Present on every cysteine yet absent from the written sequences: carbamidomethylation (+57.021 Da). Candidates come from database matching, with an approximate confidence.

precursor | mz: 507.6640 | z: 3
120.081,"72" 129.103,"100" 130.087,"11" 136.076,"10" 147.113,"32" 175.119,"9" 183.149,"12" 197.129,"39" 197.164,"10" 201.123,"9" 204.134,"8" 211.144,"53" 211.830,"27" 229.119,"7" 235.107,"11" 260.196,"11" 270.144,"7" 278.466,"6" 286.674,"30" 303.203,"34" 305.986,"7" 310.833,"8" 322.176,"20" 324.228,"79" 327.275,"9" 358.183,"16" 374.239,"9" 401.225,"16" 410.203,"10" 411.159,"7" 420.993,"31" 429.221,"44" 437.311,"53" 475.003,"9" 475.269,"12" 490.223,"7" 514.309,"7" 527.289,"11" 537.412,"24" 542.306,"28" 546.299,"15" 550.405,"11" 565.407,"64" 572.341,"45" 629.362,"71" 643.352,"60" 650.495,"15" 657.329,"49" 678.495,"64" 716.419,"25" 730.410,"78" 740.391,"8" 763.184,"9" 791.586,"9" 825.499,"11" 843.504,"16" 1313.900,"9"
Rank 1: KIPLIILTGPTAVGK
Probability correct: 0.99
Modified residues: none; Chemical formula: C72H129N17O18; Calculated mass: 1519.9702 Da; Precursor mass error: +0.0 ppm; Bond coverage: 9 of 14; Neutral mass: 1519.970 Da; Order not shown by the fragments: K1-I5, P10-T11
Fragment matches: 129.10 [y1-18]; 130.09 [y1-17]; 147.11 [y1]; 204.13 [y2]; 270.14 [int. PTA]; 286.67 [y6^2]; 303.20 [y3]; 324.23 [int. IPL]; 374.24 [y4]; 437.31 [int. IPLI]; 537.41 [a5]; 565.41 [b5]; 572.34 [y6]; 629.36 [y7]; 650.50 [a6]; 678.50 [b6]; 730.41 [y8]

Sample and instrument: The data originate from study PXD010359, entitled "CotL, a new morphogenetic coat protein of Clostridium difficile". The sample analysed here came from Clostridioides difficile 630. Recorded for this sample: strain: 630; material: spores; extract: total spore proteins, urea 8 M. Proteolysis: trypsin. For these measurements the instrument was Q Exactive HF and fragmentation was done by HCD.